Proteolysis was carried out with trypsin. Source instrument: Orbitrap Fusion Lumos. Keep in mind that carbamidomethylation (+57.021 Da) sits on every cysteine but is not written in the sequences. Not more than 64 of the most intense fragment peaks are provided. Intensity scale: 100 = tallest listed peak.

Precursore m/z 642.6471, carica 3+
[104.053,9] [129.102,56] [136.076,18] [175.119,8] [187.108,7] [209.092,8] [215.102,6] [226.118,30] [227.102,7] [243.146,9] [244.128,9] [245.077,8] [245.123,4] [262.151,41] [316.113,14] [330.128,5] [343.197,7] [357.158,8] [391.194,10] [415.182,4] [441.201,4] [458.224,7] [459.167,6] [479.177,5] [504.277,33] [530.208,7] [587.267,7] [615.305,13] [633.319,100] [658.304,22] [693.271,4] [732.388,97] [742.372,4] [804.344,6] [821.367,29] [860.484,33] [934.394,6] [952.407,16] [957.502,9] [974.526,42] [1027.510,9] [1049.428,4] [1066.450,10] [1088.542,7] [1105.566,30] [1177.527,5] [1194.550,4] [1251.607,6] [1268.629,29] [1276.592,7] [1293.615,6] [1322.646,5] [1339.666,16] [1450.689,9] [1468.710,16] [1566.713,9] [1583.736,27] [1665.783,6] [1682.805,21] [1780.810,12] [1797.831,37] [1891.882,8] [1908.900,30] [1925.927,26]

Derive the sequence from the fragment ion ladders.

Precursor at m/z 642.6471 and 3+, hence neutral mass 1924.919 Da.

Beginning at water plus a proton (19.018), read the y ions from the C-terminus:
y1 175.119: +156.101 = R
y2 262.151: +87.032 = S
y3 391.194: +129.043 = E
y4 504.277: +113.083 = L/I
y5 633.319: +129.042 = E
y6 732.388: +99.069 = V
y7 860.484: +128.096 = K
y8 974.526: +114.042 = N
y9 1105.566: +131.040 = M
y10 1268.629: +163.063 = Y
y11 1339.666: +71.037 = A
y12 1468.710: +129.044 = E
y13 1583.736: +115.026 = D
y14 1682.805: +99.069 = V
y15 1797.831: +115.026 = D
MH+ - last y ion: 128.10 = K

In the b series, reading runs from the N-terminus and begins at a proton (1.007):
b2 244.128: +243.121 = maybe D + K, or G + W, or R + S; order not shown
b3 343.197: +99.069 = V
b4 458.224: +115.027 = D
b5 587.267: +129.043 = E
b6 658.304: +71.037 = A
b7 821.367: +163.063 = Y
b8 952.407: +131.040 = M
b9 1066.450: +114.043 = N
b10 1194.550: +128.100 = K
b11 1293.615: +99.065 = V

The sequence assigned to this spectrum is KDVDEAYMNKVELESR, and its computed mass is 1924.920 Da. These steps cannot tell L from I.

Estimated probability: 99%
Explained peaks: 104.053 = imm. M, 136.076 = imm. Y, 175.119 = y1, 187.108 = internal-DV-CO, 215.102 = internal-DV, 226.118 = b2-H2O, 227.102 = b2-NH3, 243.146 = internal-NK, 244.128 = b2, 245.077 = internal-DE, 245.123 = y2-NH3, 262.151 = y2, 316.113 = internal-DEA, 330.128 = internal-DVD, 343.197 = b3, 391.194 = y3, 415.182 = internal-VDEA, 441.201 = b4-NH3, 458.224 = b4, 479.177 = internal-DEAY, 504.277 = y4, 587.267 = b5, 615.305 = y5-H2O, 633.319 = y5, 658.304 = b6, 732.388 = y6, 804.344 = b7-NH3, 821.367 = b7, 860.484 = y7, 934.394 = b8-H2O, 952.407 = b8, 957.502 = y8-NH3, 974.526 = y8, 1049.428 = b9-NH3, 1066.450 = b9, 1088.542 = y9-NH3, 1105.566 = y9, 1177.527 = b10-NH3, 1194.550 = b10, 1251.607 = y10-NH3, 1268.629 = y10, 1276.592 = b11-NH3, 1293.615 = b11, 1322.646 = y11-NH3, 1339.666 = y11, 1450.689 = y12-H2O, 1468.710 = y12, 1566.713 = y13-NH3, 1583.736 = y13, 1665.783 = y14-NH3, 1682.805 = y14, 1780.810 = y15-NH3, 1797.831 = y15, 1925.927 = p